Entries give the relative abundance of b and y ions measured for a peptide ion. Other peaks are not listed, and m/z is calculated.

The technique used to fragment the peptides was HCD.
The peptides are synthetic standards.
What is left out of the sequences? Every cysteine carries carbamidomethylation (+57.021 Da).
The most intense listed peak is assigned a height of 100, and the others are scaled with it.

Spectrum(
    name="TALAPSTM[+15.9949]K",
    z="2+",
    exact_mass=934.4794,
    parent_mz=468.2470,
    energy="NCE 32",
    moz=[147.113,173.092,286.176,290.144,294.148,325.663,357.213,395.196,482.228,579.281,650.318,763.402,834.439],
    intensity=[2,79,42,39,11,2,5,10,9,100,44,27,4],
    annotation=["y(1)","b(2)","b(3)","y(5)++","y(2)","y(6)++","b(4)","y(3)","y(4)","y(5)","y(6)","y(7)","y(8)"]
)

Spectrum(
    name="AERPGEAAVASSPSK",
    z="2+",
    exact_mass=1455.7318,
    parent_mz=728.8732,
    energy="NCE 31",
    moz=[147.113,234.145,331.198,357.188,418.230,441.227,476.746,505.262,576.299,628.833,640.305,711.342,746.404,782.379,881.448,952.485,1039.517,1100.558,1126.549],
    intensity=[19,12,100,25,29,9,8,16,19,16,10,24,6,14,18,21,17,17,74],
    annotation=["y(1)","y(2)","y(3)","b(3)","y(4)","b(9)++","b(10)++","y(5)","y(6)","y(13)++","b(6)","b(7)","y(8)","b(8)","b(9)","b(10)","b(11)","y(12)","b(12)"]
)

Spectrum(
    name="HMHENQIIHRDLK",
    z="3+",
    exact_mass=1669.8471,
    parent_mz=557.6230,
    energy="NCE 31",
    moz=[147.113,260.197,268.108,269.107,325.129,334.696,389.158,391.238,406.166,445.701,531.325,535.208,568.830,633.352,649.251,668.384,701.881,706.336,762.878,767.401,777.310,781.468,890.394,894.552,1003.478,1022.611,1136.653],
    intensity=[34,75,4,74,12,6,98,8,5,26,16,8,10,14,8,55,97,100,14,53,26,66,14,18,9,4,7],
    annotation=["y(1)","y(2)","b(4)++","b(2)","b(5)++","y(5)++","b(6)++","y(6)++","b(3)","b(7)++","y(4)","b(4)","y(9)++","y(10)++","b(5)","y(5)","y(11)++","b(11)++","b(12)++","y(12)++","b(6)","y(6)","b(7)","y(7)","b(8)","y(8)","y(9)"]
)

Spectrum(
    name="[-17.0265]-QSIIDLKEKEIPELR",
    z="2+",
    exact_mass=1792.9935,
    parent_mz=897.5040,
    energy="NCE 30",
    moz=[175.119,288.203,312.155,417.246,425.239,507.285,514.298,540.266,571.332,627.382,627.874,653.350,685.388,741.930,756.425,798.472,810.448,884.520,910.488,1013.563,1038.583,1141.658,1167.626,1254.742,1280.710,1369.769,1506.805,1619.889],
    intensity=[19,56,11,2,31,2,79,59,21,34,100,8,24,15,34,3,1,52,20,76,8,45,12,10,24,19,10,3],
    annotation=["y(1)","y(2)","b(3)","y(3)","b(4)","y(8)++","y(4)","b(5)","y(9)++","y(5)","y(10)++","b(6)","y(11)++","y(12)++","y(6)","y(13)++","b(14)++","y(7)","b(8)","y(8)","b(9)","y(9)","b(10)","y(10)","b(11)","y(11)","b(13)","b(14)"]
)

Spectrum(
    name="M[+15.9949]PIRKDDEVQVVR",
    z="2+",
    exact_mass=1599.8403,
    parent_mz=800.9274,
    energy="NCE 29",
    moz=[175.119,274.187,358.180,501.314,514.281,600.383,614.803,622.341,642.376,664.337,678.883,713.872,727.410,729.425,757.403,844.452,872.429,959.479,1001.472,1087.574,1228.599,1426.736],
    intensity=[35,3,4,4,7,21,6,3,3,10,6,4,4,100,35,40,59,10,12,10,3,15],
    annotation=["y(1)","y(2)","b(3)","y(4)","b(4)","y(5)","b(10)++","y(10)++","b(5)","b(11)++","y(11)++","b(12)++","y(12)++","y(6)","b(6)","y(7)","b(7)","y(8)","b(8)","y(9)","b(10)","b(12)"]
)

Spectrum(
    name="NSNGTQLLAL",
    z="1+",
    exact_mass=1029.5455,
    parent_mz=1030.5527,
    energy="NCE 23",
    moz=[602.253,715.337,828.421,899.458],
    intensity=[27,52,100,88],
    annotation=["b(6)","b(7)","b(8)","b(9)"]
)

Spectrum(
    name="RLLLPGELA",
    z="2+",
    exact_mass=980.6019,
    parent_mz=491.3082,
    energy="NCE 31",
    moz=[203.139,325.721,383.277,390.242,486.256,496.361,650.435,779.477,892.561],
    intensity=[14,1,4,1,6,35,15,100,3],
    annotation=["y(2)","b(6)++","b(3)","b(7)++","y(5)","b(4)","b(6)","b(7)","b(8)"]
)

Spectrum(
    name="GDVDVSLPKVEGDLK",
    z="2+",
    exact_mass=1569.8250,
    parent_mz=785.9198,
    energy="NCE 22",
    moz=[147.113,260.197,272.124,387.151,432.245,486.219,543.314,561.288,573.251,592.848,650.361,686.336,699.896,885.504,998.588,1010.552,1085.620,1139.594,1299.715,1311.643,1424.727],
    intensity=[13,80,5,24,11,28,6,5,13,36,19,21,75,100,24,7,65,15,5,73,6],
    annotation=["y(1)","y(2)","b(3)","b(4)","y(4)","b(5)","y(10)++","y(5)","b(6)","y(11)++","y(12)++","b(7)","y(13)++","y(8)","y(9)","b(10)","y(10)","b(11)","y(12)","b(13)","b(14)"]
)